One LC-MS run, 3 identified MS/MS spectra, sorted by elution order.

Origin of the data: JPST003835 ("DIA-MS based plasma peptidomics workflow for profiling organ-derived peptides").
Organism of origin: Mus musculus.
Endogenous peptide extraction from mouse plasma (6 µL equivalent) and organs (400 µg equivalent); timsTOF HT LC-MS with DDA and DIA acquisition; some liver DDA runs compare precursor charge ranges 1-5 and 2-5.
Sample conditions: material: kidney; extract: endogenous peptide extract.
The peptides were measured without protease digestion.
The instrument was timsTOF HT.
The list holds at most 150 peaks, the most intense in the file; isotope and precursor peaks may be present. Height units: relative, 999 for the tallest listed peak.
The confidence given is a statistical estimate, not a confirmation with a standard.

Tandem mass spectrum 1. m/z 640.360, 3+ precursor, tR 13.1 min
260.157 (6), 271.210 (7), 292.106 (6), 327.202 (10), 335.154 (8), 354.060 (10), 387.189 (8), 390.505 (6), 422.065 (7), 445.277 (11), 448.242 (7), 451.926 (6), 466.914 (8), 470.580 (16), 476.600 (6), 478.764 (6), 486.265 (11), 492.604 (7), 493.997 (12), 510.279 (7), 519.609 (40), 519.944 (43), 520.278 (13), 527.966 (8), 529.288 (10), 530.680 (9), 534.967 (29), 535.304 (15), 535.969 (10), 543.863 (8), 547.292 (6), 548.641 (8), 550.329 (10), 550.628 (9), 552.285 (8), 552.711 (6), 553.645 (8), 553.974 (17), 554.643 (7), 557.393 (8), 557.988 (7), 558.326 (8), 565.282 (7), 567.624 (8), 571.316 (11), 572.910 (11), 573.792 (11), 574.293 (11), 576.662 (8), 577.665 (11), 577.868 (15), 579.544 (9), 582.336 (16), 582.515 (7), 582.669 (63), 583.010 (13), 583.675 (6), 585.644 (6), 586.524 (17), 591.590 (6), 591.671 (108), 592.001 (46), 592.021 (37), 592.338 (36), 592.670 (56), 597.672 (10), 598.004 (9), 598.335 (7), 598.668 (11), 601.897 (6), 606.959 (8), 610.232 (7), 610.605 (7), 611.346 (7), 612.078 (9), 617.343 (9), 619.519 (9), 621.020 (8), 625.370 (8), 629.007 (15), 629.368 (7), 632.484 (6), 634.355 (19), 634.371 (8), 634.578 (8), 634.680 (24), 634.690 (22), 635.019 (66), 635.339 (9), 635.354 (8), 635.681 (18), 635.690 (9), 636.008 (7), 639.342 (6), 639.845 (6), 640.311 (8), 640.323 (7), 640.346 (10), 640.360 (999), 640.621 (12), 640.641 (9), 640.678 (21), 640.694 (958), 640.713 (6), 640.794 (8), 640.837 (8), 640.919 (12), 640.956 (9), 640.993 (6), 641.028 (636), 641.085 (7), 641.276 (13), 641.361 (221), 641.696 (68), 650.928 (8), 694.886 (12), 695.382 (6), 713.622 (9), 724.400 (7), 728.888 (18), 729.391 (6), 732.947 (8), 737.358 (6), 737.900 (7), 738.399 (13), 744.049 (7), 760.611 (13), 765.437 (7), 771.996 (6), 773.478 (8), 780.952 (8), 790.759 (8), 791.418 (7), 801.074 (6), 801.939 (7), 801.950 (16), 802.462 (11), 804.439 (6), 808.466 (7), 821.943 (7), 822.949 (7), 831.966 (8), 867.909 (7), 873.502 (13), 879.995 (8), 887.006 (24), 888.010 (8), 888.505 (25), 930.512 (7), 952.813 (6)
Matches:
  RIWRYNQELKSKGIQ - high, 85%
Assigned peaks:
ion	m/z
precursor(3+)	640.360
precursor-NH3(3+)	634.680
b14(2+)	887.006
precursor-H2O(3+)	634.355
b11-H2O(2+)	728.888
b12(2+)	801.950
b11(2+) 13C	738.399
b8(2+) 13C	574.293
y4	445.277
b8(2+)	573.792
y13(3+)	550.628
y7	773.478
b13-NH3(2+)	821.943
b11(2+)	737.900
b8-NH3(2+)	565.282
b11-H2O(2+) 13C	729.391
y2	260.157

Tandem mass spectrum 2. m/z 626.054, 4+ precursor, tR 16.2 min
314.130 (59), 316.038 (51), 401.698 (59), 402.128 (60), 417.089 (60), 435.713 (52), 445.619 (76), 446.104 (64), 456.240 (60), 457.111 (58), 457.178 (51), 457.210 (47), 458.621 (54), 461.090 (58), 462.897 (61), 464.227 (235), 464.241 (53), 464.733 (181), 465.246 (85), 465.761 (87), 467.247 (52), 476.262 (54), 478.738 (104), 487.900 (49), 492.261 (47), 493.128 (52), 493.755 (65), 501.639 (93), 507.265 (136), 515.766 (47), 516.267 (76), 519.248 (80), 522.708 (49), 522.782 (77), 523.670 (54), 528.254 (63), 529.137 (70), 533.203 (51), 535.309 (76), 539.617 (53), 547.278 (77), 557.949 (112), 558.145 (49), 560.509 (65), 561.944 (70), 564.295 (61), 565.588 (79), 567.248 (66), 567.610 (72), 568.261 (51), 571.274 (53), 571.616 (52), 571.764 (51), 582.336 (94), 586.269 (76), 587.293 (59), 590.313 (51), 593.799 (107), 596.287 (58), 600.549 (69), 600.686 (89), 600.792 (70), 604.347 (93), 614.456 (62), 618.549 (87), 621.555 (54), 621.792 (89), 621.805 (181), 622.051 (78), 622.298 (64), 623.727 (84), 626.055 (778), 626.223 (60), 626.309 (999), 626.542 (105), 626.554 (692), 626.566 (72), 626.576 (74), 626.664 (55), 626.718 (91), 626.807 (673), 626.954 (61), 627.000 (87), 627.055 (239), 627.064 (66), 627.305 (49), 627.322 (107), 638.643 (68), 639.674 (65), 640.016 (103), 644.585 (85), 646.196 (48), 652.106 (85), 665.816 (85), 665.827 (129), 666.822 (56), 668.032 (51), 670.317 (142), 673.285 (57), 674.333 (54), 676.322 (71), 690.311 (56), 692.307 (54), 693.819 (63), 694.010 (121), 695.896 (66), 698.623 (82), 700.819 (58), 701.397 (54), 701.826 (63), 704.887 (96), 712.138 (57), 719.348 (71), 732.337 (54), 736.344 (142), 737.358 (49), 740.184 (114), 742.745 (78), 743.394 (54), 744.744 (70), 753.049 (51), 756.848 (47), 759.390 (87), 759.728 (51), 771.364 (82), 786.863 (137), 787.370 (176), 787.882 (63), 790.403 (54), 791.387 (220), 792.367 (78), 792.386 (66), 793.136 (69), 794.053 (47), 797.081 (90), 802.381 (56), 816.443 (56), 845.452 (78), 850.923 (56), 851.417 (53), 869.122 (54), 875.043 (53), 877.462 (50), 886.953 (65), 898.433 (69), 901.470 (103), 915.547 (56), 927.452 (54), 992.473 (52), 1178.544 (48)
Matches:
  NARDESKKTANDMIHAENMRLG - very high, 99%
Assigned peaks:
ion	m/z
precursor(4+) 13C	626.309
precursor(4+)	626.055
y8(2+)	464.227
precursor-NH3(4+)	621.805
y14(2+) 13C	787.370
y13(2+)	736.344
y14(2+)	786.863
b8(2+)	465.246
b12(2+)	665.816
precursor-NH3(4+) 13C	622.051
b5	586.269
y15(3+)	567.610
y6	719.348
precursor-NH3(4+) 13C2	622.298
b14(2+)	787.882
b8-H2O(2+)	456.240
y12(2+)	700.819
b6	673.285
y15(2+)	850.923
precursor-H2O(4+)	621.555
y12-NH3(2+)	692.307
y7	790.403
y8	927.452
y4	476.262
b15(3+)	571.274
y15(2+) 13C	851.417
y5	590.313
b13(3+)	487.900
b4	457.210
b9(2+)	515.766

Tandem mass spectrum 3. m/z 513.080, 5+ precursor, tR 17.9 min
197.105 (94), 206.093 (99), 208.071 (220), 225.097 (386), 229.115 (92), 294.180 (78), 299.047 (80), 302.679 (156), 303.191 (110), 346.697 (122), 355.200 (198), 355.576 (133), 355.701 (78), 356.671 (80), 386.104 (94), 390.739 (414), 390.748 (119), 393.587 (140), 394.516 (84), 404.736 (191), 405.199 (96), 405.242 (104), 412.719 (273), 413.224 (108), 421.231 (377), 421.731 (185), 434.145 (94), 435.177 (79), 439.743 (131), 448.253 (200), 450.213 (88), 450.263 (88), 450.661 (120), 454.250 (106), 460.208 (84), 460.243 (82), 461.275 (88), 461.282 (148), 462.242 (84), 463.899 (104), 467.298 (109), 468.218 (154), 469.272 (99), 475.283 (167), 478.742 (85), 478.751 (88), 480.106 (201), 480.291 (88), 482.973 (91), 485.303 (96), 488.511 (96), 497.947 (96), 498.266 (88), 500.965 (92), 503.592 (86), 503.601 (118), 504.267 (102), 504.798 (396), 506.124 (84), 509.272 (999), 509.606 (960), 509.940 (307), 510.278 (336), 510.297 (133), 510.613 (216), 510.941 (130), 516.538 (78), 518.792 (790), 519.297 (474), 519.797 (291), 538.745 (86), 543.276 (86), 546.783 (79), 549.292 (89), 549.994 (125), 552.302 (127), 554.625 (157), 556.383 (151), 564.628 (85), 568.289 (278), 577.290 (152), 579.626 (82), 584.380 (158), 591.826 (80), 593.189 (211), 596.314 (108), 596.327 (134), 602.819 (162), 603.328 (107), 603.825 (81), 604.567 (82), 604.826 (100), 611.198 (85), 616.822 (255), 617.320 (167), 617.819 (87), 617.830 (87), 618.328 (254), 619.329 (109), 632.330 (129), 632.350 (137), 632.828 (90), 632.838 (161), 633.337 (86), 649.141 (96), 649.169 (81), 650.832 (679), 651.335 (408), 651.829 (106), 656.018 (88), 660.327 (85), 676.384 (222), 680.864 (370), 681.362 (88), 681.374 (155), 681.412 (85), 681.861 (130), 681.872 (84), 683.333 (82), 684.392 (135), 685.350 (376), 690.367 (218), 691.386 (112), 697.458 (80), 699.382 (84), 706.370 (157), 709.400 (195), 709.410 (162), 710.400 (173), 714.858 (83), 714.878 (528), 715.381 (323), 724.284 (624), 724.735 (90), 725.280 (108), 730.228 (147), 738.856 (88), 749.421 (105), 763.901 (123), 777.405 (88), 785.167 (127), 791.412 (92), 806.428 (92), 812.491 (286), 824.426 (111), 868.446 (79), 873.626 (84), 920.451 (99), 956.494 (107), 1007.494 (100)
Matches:
  SHKDKLVLDPKSKEDDRYLKF - very high, 99%
Assigned peaks:
ion	m/z
y12(3+)	509.272
y12(3+) 13C	509.606
b9(2+)	518.792
y10(2+)	650.832
y11(2+)	714.878
b9(2+) 13C	519.297
y10(2+) 13C	651.335
b2	225.097
y6(2+)	421.231
internal PKSKED	685.350
y12(3+) 13C3	510.278
y11(2+) 13C	715.381
y12(3+) 13C2	509.940
b9(2+) 13C2	519.797
y6-NH3(2+)	412.719
y15(3+)	618.328
b6(2+)	355.200
b6	709.400
b7(2+)	404.736
y6(2+) 13C	421.731
b6 13C	710.400
y11-NH3(2+)	706.370
b4	468.218
b8(2+)	461.282
b6-NH3(2+)	346.697
b6-H2O	691.386
y6-NH3	824.426
y6-NH3(2+) 13C	413.224
b5	596.314
y7	956.494
a2	197.105
b4-H2O	450.213
y16(3+)	656.018
b12(3+)	450.263
y8(2+)	543.276
y7(2+)	478.742
y14-H2O(2+)	868.446
y2	294.180
b6(2+) 13C	355.701